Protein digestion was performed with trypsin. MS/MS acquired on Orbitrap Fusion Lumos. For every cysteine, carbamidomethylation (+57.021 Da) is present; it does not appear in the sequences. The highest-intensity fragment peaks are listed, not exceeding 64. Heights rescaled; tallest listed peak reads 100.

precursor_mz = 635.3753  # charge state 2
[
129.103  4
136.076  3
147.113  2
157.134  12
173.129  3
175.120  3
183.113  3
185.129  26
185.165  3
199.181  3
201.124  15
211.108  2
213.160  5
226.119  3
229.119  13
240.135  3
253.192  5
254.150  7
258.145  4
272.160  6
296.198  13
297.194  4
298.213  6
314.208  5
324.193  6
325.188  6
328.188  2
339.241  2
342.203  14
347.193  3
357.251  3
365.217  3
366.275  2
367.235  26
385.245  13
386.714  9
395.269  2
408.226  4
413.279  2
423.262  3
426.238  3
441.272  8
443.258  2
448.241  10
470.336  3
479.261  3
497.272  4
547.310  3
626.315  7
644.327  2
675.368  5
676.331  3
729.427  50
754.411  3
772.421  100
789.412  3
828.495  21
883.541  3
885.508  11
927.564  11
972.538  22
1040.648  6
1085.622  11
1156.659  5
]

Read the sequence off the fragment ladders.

Charge 2+ and m/z 635.3753 put the neutral mass of the precursor at 1268.736 Da.

y-ion ladder, read starting at the C-terminus, from H2O plus a proton (19.018):
y1 147.113: +128.095 = K
y3 347.193: +200.080 = a gap that fits A + E (order open)
y4 448.241: +101.048 = T
y5 547.310: +99.069 = V
y ion 675.368: +128.058 = a gap that fits Q, or A + G (order open)
y ion 772.421: +97.053 = P
y ion 885.508: +113.087 = L/I
y ion 972.538: +87.030 = S
y ion 1085.622: +113.084 = L/I
y ion 1156.659: +71.037 = A
Difference between MH+ and the last y ion: 113.08 = L/I

b series, N-terminal residue first, counted from a proton (1.007):
b2 185.129: +184.122 = a gap that fits A + L/I (order open)
b3 298.213: +113.084 = L/I
b4 385.245: +87.032 = S

The steps fix LALSLP(128.058 Da)VT(200.080 Da)K, where a mass stands for residues that they leave open. L is written for L/I.

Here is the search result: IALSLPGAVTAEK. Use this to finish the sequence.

128.058: GA, 128.059 by calculation
200.080: AE, 200.080 by calculation
Peptide mass: 1268.734 Da (calculated).

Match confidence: 0.99
Identified fragments: [(772.42, "y8"), (185.13, "b2"), (367.24, "b4-H2O"), (972.54, "y10"), (201.12, "int LS"), (296.20, "int LSL-H2O"), (385.25, "b4"), (157.13, "a2"), (1085.62, "y11"), (885.51, "y9"), (448.24, "y4"), (386.71, "y8 2+"), (254.15, "int ALS-H2O"), (325.19, "int PGAV"), (298.21, "b3"), (272.16, "int ALS"), (675.37, "y7"), (1156.66, "y12"), (314.21, "int LSL"), (129.10, "y1-H2O"), (497.27, "int PGAVTA"), (258.15, "y2-H2O"), (754.41, "y8-H2O"), (547.31, "y5"), (226.12, "int PGA"), (183.11, "int LS-H2O"), (173.13, "int LS-CO"), (426.24, "int PGAVT"), (347.19, "y3"), (357.25, "a4"), (147.11, "y1"), (443.26, "y9 2+")]